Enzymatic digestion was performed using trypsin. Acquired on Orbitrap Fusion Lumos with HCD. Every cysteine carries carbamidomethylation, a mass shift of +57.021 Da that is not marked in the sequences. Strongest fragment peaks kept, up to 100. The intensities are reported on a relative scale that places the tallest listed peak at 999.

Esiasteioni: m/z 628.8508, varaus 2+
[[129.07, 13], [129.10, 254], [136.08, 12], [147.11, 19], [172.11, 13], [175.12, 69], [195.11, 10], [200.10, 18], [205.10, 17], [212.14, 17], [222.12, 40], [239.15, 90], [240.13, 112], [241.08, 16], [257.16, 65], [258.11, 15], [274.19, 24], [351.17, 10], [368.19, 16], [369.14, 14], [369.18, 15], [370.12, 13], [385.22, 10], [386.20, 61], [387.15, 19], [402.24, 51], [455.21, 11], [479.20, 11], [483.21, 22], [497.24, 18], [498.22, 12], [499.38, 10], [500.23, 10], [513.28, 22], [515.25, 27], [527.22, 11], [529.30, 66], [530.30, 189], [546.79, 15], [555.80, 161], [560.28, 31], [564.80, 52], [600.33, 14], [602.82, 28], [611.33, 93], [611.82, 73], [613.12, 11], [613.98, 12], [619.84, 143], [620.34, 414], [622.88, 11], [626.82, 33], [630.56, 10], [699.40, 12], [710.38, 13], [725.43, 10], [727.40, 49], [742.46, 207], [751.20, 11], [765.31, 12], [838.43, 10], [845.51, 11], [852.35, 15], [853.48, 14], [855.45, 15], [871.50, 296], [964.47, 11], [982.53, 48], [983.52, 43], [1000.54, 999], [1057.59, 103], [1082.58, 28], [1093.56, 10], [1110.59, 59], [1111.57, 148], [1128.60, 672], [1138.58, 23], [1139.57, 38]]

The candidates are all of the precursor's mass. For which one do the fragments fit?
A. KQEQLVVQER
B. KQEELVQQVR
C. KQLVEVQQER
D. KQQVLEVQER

It's B: KQEELVQQVR.

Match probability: 0.99
Fragment annotation:
175.12: y1
239.15: b2-H2O
240.13: b2-NH3
257.16: b2
258.11: internal-QE
274.19: y2
368.19: b3-H2O
369.14: internal-QEE-H2O
369.18: b3-NH3
385.22: y3-NH3
386.20: b3
387.15: internal-QEE
402.24: y3
497.24: b4-H2O
498.22: b4-NH3
500.23: internal-QEEL
513.28: y4-NH3
515.25: b4
530.30: y4
555.80: y9-H2O++
564.80: y9++
619.84: prec-H2O++
620.34: prec-NH3++
699.40: a6
710.38: b6-NH3
725.43: y6-NH3
727.40: b6
742.46: y6
838.43: b7-NH3
853.48: y7-H2O
855.45: b7
871.50: y7
982.53: y8-H2O
983.52: b8
1000.54: y8
1082.58: b9
1110.59: y9-H2O
1111.57: y9-NH3
1128.60: y9